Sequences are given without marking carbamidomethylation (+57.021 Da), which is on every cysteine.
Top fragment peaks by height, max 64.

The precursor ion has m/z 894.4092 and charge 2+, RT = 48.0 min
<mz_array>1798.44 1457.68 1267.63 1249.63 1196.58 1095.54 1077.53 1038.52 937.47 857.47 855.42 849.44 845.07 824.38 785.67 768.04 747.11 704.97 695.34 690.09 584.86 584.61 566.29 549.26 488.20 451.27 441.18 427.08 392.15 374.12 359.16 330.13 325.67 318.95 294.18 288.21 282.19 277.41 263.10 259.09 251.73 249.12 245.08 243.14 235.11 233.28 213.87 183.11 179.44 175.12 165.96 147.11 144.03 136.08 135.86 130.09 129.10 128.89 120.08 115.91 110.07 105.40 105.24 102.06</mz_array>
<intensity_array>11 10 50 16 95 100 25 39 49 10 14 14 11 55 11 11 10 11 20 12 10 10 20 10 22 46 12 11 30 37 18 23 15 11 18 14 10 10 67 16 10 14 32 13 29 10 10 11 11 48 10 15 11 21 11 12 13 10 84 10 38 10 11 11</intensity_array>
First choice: FDEEATGTIQ(deam)EDYLR
Chance of being right: 0.99
Not ruled out: none close
Molecular formula: C77H114N18O31
Calculated monoisotopic mass: 1786.7897 Da
Matched intensity: 65%
Labelled peaks:
y1 175.12
y2 288.21
y3 451.27
y4 566.29
y5 695.34
y6 824.38
y7 937.47
y8 1038.52
y9 1095.54
y10 1196.58
y11 1267.63
b2 263.10
b3 392.15
y9-H2O 1077.53
a2 235.11
internal-IQ(deam) 243.14
internal-DE 245.08
internal-EE 259.09
internal-EEA 330.13
internal-EATG 359.16
internal-DEE 374.12
imm. E 102.06
imm. F 120.08
imm. Y 136.08

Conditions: Biological source: Homo sapiens. The sample: clinical group: histologically normal; time: adult; material: liver; extract: basic reversed-phase peptide fractionation; method: basic reversed-phase fractionation, LTQ Orbitrap Velos; fraction: 05. Tandem mass spectra were obtained by HCD.